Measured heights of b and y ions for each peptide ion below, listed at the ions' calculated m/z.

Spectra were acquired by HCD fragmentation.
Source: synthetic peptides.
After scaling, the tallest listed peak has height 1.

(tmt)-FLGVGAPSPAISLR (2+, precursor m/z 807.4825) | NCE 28
774.471 (1.00)[b6] 968.552 (0.94)[y10] 840.494 (0.91)[y8] 377.239 (0.85)[b1] 646.413 (0.83)[b4] 490.323 (0.80)[b2] 1124.642 (0.72)[y12] 1237.726 (0.51)[y13]
547.344 (0.42)[b3] 175.119 (0.35)[y1] 703.434 (0.30)[b5] 958.556 (0.24)[b8] 1067.621 (0.21)[y11] 911.531 (0.16)[y9] 1239.730 (0.13)[b11] 656.409 (0.12)[y6]
1126.646 (0.11)[b10] 375.235 (0.09)[y3] 1439.846 (0.09)[b13]

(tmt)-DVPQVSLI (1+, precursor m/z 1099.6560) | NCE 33
444.266 (1.00)[b2] 345.197 (0.72)[b1] 669.377 (0.60)[b4] 768.445 (0.40)[b5] 855.477 (0.30)[b6] 656.398 (0.19)[y6] 968.561 (0.14)[b7] 541.318 (0.11)[b3]
755.466 (0.02)[y7] 431.286 (0.01)[y4]

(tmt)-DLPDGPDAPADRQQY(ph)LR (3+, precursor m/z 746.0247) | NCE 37
649.306 (1.00)[y10(2+)] 670.361 (0.57)[b4] 345.197 (0.49)[b1] 458.281 (0.45)[b2] 783.857 (0.43)[y13(2+)] 472.229 (0.35)[y6(2+)] 939.462 (0.35)[b7] 175.119 (0.26)[y1]
727.382 (0.21)[b5] 613.788 (0.16)[y9(2+)] 889.897 (0.10)[y15(2+)] 1010.499 (0.08)[b8] 529.743 (0.05)[y7(2+)] 565.261 (0.05)[y8(2+)] 659.291 (0.05)[y4] 706.820 (0.05)[y11(2+)]
946.439 (0.05)[y16(2+)] 531.233 (0.04)[y3] 853.421 (0.04)[b14(2+)] 943.451 (0.04)[y6] 288.203 (0.03)[y2] 555.334 (0.03)[b3] 725.362 (0.03)[b12(2+)] 755.346 (0.03)[y12(2+)]
974.936 (0.02)[b15(2+)] 1031.478 (0.02)[b16(2+)] 1226.568 (0.02)[y9] 1293.616 (0.02)[b11] 1297.605 (0.02)[y10] 789.391 (0.01)[b13(2+)]

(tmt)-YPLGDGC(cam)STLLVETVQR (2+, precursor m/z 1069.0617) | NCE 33
393.234 (1.00)[b1] 775.419 (0.38)[b5] 872.949 (0.33)[y16(2+)] 1362.705 (0.29)[y12] 503.294 (0.24)[y4] 1744.890 (0.14)[y16] 175.119 (0.10)[y1] 603.370 (0.10)[b3]
632.336 (0.10)[y5] 731.405 (0.10)[y6] 490.286 (0.05)[b2] 844.489 (0.05)[y7] 957.573 (0.05)[y8] 1145.652 (0.05)[y10] 1534.753 (0.05)[y14]

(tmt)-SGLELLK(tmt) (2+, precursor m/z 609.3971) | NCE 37
616.350 (1.00)[b4] 376.276 (0.89)[y1] 729.434 (0.71)[b5] 489.360 (0.51)[y2] 602.444 (0.51)[y3] 842.518 (0.44)[b6] 487.308 (0.37)[b3] 317.202 (0.32)[b1]
731.486 (0.31)[y4] 901.592 (0.29)[y6] 374.224 (0.28)[b2] 844.570 (0.09)[y5]

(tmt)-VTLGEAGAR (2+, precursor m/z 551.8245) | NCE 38
374.215 (1.00)[y4] 175.119 (0.89)[y1] 729.434 (0.73)[b5] 774.410 (0.70)[y8] 329.239 (0.68)[b1] 430.286 (0.38)[b2] 600.392 (0.35)[b4] 857.493 (0.35)[b7]
560.279 (0.26)[y6] 800.472 (0.23)[b6] 673.363 (0.20)[y7] 928.530 (0.18)[b8] 303.178 (0.09)[y3] 246.156 (0.05)[y2] 503.257 (0.03)[y5]

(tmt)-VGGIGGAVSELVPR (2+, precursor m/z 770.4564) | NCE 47
272.172 (1.00)[y2] 175.119 (0.68)[y1] 741.446 (0.67)[b7] 443.282 (0.55)[b3] 670.409 (0.47)[b6] 329.239 (0.44)[b1] 484.324 (0.29)[y4] 386.260 (0.28)[b2]
556.366 (0.20)[b4] 371.240 (0.19)[y3] 613.387 (0.17)[b5] 840.514 (0.16)[b8] 1056.589 (0.16)[b10] 927.546 (0.15)[b9] 984.547 (0.08)[y10] 1211.674 (0.08)[y13]
700.399 (0.05)[y6] 799.467 (0.02)[y7] 870.504 (0.02)[y8] 1154.653 (0.02)[y12] 1169.673 (0.02)[b11] 1097.631 (0.01)[y11]

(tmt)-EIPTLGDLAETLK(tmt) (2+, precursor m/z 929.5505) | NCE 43
359.213 (1.00)[b1] 472.297 (0.28)[b2] 376.276 (0.20)[y1] 590.407 (0.10)[y3] 489.360 (0.09)[y2] 955.530 (0.06)[b7] 670.397 (0.05)[b4] 719.450 (0.05)[y4]
790.487 (0.05)[y5] 903.571 (0.05)[y6] 569.350 (0.03)[b3] 1075.620 (0.03)[y8] 1386.804 (0.03)[y11] 783.481 (0.02)[b5] 1018.598 (0.01)[y7] 1068.614 (0.01)[b8]
1188.704 (0.01)[y9]